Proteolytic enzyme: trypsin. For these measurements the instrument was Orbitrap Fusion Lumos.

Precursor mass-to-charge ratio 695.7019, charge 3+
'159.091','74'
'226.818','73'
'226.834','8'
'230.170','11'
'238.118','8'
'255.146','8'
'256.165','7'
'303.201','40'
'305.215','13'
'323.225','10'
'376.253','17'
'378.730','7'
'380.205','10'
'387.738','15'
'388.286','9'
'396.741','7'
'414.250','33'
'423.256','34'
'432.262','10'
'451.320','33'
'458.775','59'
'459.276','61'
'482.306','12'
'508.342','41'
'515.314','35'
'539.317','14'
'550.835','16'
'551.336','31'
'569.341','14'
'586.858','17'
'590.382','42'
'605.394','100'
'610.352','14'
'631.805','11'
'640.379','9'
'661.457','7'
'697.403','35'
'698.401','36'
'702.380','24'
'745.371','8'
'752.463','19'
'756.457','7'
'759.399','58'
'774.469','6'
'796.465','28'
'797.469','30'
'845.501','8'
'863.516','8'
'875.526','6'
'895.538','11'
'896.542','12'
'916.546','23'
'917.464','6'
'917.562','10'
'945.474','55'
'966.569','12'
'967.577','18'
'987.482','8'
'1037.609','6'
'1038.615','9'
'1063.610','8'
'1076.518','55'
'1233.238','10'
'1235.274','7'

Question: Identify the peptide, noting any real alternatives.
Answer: [+304.2071]-AYYGWMWAFPGK[+304.2071] (0.99)

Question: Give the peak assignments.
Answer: 605.394: y3 | 159.091: immonium W | 759.399: b4 | 945.474: b5 | 1076.518: b6 | 508.342: y2 | 303.201: y3++ | 451.320: y1 | 702.380: b3 | 752.463: y4 | 376.253: b1 | 539.317: b2 | 305.215: whole tag

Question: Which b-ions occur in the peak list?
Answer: b1, b2, b3, b4, b5 and b6.

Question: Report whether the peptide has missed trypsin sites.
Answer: The peptide contains none.